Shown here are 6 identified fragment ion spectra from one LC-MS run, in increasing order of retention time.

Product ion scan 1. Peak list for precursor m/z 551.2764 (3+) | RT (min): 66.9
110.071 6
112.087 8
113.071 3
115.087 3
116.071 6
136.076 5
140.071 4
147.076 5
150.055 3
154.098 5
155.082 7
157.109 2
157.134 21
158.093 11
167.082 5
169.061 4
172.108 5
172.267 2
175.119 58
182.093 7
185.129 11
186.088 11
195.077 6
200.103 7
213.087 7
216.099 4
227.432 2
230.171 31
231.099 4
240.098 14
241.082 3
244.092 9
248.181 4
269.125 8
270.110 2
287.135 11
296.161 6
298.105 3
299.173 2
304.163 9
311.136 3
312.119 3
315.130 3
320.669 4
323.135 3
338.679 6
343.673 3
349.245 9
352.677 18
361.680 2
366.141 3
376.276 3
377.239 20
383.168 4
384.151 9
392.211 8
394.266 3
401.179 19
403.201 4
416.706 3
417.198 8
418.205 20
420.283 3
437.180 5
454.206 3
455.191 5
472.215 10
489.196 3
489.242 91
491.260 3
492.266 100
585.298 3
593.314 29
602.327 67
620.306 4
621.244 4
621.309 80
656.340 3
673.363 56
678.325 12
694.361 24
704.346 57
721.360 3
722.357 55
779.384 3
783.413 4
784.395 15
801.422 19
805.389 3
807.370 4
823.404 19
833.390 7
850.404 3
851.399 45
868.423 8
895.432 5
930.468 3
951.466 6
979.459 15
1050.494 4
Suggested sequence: [+229.1629]-FDETEQALANER (99%)
Theoretical neutral mass: 1650.8052 Da; Bond coverage: 11 of 11
Annotated peaks:
b2 492.266
y4 489.242
b3 621.309
y5 602.327
y1 175.119
b4-H2O 704.346
y6 673.363
b4 722.357
b5 851.399
intact tag 230.171
a3 593.314
a4 694.361
int. AL-CO 157.134
b1 377.239
y3 418.205
y3-NH3 401.179
y7 801.422
a5 823.404
y7-NH3 784.395
b6 979.459
int. AL 185.129
y2-NH3 287.135
int. AN 186.088
y1-NH3 158.093
y4-NH3 472.215
a1 349.245
y2 304.163
int. NE 244.092
y7-H2O++ 392.211
Imm-R-NH3 112.087
int. QA 200.103
b5-H2O 833.390
int. ET-H2O 213.087
a6 951.466
int. QA-CO 172.108
int. ET 231.099
b7 1050.494
int. NE-CO 216.099
y7-H2O 783.413
y5-NH3 585.298
y6-NH3 656.340
y8 930.468
int. ANE 315.130
int. LAN 299.173
y1-H2O 157.109

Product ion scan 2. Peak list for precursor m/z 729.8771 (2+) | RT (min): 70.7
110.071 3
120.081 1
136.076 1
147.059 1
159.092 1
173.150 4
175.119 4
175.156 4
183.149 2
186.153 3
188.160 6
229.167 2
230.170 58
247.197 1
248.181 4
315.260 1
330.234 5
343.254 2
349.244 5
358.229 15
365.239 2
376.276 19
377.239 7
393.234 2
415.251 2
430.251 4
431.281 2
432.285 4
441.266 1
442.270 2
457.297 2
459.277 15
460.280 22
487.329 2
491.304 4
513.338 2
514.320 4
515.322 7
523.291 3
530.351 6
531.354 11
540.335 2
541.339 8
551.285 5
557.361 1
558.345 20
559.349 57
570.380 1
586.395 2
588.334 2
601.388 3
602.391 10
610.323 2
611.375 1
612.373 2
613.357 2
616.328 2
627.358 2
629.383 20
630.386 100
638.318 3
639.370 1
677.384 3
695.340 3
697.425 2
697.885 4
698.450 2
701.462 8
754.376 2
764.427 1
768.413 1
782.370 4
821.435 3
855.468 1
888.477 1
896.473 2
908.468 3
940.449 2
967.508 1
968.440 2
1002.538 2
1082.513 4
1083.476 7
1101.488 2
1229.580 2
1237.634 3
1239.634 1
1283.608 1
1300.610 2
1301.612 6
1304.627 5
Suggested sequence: [+229.1629]-FC[+71.0371]SGSWDK[+229.1629] (90%)
Annotated peaks:
intact tag 230.170
y1 376.276
b1 377.239
b7 1083.476
a1 349.244
b2 551.285
y7 1082.513
b5 782.370
y2 491.304
y6 908.468
a2 523.291
y5 821.435
b4 695.340
b3 638.318
y3 677.384
a5 754.376
a3 610.323
Imm-F 120.081
Imm-W 159.092

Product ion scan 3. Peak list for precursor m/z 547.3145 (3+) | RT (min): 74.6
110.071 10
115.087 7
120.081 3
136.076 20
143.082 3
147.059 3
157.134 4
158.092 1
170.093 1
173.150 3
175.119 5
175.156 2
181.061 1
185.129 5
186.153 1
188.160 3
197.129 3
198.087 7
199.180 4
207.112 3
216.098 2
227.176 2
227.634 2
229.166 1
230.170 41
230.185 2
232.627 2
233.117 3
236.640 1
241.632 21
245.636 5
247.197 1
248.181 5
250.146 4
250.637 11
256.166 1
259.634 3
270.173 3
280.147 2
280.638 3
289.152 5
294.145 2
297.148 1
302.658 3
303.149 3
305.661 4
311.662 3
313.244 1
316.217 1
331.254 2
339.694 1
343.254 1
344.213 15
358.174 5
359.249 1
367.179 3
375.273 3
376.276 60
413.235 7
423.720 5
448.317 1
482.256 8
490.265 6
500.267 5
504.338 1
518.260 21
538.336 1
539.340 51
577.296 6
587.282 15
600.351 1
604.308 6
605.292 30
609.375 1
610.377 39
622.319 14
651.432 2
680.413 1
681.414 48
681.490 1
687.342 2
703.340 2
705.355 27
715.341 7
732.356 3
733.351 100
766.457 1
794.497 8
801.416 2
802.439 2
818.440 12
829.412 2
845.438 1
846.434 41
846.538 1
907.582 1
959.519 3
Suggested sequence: [+229.1629]-NC[+71.0371]SQLIAAYK[+229.1629] (90%)
Annotated peaks:
b4 733.351
y1 376.276
y2 539.340
y4 681.414
intact tag 230.170
b5 846.434
y3 610.377
b3 605.292
a4 705.355
b2 518.260
Imm-Y 136.076
b3-H2O 587.282
b1 344.213
a5 818.440
y5 794.497
b4-H2O 715.341
int. AA-CO 115.087
int. SQ-H2O 198.087
a2 490.265
a3 577.296
int. IA 185.129
int. LI-CO 199.180
int. IA-CO 157.134
int. AA 143.082
b6 959.519
y2++ 270.173
b5-NH3 829.412
int. LI 227.176
int. SQ 216.098
y1-NH3 359.249
int. IAA 256.166
a1 316.217
y6 907.582

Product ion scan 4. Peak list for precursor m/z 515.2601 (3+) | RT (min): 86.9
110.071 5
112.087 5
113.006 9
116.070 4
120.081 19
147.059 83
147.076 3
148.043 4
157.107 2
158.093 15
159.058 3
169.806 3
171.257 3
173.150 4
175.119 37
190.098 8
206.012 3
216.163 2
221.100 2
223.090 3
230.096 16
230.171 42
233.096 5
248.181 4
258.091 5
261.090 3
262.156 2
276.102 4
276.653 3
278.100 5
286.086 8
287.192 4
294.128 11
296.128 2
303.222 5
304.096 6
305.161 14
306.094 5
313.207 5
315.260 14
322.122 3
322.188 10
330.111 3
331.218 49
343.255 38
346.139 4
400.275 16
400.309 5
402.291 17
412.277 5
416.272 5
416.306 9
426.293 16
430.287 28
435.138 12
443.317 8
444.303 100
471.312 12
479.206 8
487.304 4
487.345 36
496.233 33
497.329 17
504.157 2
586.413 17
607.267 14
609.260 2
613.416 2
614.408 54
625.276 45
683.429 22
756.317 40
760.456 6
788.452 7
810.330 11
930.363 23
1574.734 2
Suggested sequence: [+229.1629]-LTAVC[+71.0371]MEC[+71.0371]FR (90%)
Annotated peaks:
b2 444.303
b4 614.408
y4 625.276
intact tag 230.171
y5 756.317
b1 343.255
y1 175.119
a3 487.345
y3 496.233
y6 930.363
Imm-F 120.081
b3-H2O 497.329
a4 586.413
b2-H2O 426.293
y1-NH3 158.093
y4-H2O 607.267
y2-NH3 305.161
a1 315.260
int. C[+71.0371]ME 435.138
int. C[+71.0371]F-CO 294.128
y2 322.188
a2 416.306
int. EC[+71.0371]-H2O 286.086
y3-NH3 479.206
b5 788.452
a5 760.456
int. EC[+71.0371] 304.096
Imm-R-NH3 112.087
int. C[+71.0371]M 306.094
int. ME-CO 233.096
int. C[+71.0371]M-CO 278.100
int. EC[+71.0371]-CO 276.102
int. ME 261.090
int. C[+71.0371]F 322.122
y1-H2O 157.107

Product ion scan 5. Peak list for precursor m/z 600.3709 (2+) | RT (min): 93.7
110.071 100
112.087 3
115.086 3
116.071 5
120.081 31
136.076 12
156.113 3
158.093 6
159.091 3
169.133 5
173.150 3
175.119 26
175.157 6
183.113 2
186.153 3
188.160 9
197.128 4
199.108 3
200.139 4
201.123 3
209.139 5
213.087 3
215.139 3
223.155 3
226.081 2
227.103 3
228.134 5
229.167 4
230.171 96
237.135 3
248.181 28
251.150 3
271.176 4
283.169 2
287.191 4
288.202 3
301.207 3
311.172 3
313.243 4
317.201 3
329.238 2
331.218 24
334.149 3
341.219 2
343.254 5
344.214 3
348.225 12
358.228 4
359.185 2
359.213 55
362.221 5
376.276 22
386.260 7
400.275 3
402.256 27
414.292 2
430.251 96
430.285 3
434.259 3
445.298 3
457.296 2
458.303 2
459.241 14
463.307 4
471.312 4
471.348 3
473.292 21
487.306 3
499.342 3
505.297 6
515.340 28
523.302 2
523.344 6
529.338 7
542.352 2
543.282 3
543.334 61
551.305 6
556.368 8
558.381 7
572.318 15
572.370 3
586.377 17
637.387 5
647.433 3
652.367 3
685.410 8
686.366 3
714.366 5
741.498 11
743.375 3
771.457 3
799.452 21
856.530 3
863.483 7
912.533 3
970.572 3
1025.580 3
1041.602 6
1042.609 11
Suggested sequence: [+229.1629]-NDLLNIIR (90%)
Theoretical neutral mass: 1198.7237 Da; Bond coverage: 7 of 7
Annotated peaks:
intact tag 230.171
y1 175.119
b5 799.452
b3 572.318
b2 459.241
y6 741.498
b4 685.410
y1-NH3 158.093
y2-NH3 271.176
Imm-R-NH3 112.087
y2 288.202
b6 912.533
a5 771.457
y7 856.530
b1 344.214

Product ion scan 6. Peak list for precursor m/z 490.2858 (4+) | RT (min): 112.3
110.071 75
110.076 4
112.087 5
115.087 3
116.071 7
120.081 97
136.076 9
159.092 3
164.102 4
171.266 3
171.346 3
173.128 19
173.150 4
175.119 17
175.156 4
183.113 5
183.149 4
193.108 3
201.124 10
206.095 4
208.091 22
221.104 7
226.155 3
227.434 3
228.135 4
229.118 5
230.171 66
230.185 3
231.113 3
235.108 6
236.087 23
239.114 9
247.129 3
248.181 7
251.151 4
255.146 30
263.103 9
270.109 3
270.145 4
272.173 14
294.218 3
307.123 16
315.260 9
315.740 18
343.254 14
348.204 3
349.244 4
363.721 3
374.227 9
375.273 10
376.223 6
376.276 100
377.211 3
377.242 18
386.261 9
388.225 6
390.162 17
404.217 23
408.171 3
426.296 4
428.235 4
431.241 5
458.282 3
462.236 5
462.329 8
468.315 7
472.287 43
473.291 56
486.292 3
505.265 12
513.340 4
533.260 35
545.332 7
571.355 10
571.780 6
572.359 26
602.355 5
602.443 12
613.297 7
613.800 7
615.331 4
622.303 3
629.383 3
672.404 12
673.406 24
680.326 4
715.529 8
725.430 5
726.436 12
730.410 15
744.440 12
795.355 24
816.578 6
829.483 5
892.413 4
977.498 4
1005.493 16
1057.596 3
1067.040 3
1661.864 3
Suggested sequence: [+229.1629]-C[+71.0371]EFDPLHTLLLK[+229.1629] (90%)
Annotated peaks:
y1 376.276
Imm-F 120.081
Imm-H 110.071
intact tag 230.171
b2 533.260
b4 795.355
b1 404.217
b6 1005.493
a2 505.265
y3 602.443
y4 715.529
b8-H2O++ iso1 613.800
y6-H2O++ 468.315
b8-H2O++ 613.297
y5 816.578
a1 376.223
b7++ 571.780
a6 977.498
b3 680.326
b5 892.413
b8++ 622.303
int. PLH 348.204

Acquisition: Source organism: Homo sapiens. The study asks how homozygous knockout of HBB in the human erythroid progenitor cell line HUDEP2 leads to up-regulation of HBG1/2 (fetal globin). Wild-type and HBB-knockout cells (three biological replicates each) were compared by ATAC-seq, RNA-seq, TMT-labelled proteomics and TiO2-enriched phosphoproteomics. The sample: strain: HUDEP2; material: cells; mixed conditions: wild type and HBB knockout. The digest was prepared with trypsin. The measurements used LTQ Orbitrap as the mass spectrometer and HCD for fragmentation.